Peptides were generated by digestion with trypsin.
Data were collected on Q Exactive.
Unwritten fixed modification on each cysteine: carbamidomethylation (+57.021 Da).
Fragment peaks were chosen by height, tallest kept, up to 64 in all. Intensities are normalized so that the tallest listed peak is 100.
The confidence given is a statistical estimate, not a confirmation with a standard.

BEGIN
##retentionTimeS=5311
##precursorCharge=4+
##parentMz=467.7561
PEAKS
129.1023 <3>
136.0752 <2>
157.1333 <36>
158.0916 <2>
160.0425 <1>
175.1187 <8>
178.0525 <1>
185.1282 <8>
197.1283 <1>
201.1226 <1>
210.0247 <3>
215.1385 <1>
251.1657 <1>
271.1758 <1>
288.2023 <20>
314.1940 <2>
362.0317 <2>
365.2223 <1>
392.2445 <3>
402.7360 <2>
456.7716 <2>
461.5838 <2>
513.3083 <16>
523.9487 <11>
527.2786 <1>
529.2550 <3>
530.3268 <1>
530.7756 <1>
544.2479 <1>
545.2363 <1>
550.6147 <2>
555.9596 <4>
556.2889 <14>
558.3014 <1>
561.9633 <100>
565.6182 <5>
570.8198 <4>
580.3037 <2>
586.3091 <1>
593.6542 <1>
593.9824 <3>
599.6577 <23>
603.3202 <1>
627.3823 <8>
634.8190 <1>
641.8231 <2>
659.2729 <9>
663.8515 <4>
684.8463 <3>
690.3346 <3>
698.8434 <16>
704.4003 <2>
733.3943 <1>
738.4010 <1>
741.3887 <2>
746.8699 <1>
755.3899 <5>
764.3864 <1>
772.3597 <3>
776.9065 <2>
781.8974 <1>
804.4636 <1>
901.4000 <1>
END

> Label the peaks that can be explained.
y1 (175.1187), y2 (288.2023), y4 (530.3268), y5 (627.3823), y5++ (314.1940), y6++ (392.2445), y8++ (513.3083), y9++ (570.8198), y11++ (663.8515), y13+++ (523.9487), y14+++ (561.9633), y15+++ (599.6577), b2 (185.1282), y1-NH3 (158.0916), y12-NH3++ (733.3943), y13-NH3++ (776.9065), b14-H2O++ (781.8974), a2 (157.1333), a3 (271.1758)

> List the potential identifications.
ALNSRGEDLERPLELR
Posterior probability: 99%
Also possible: none close

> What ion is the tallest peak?
It is y14+++ at m/z 561.9633: the last 14 residues (NSRGEDLERPLELR), charge 3+.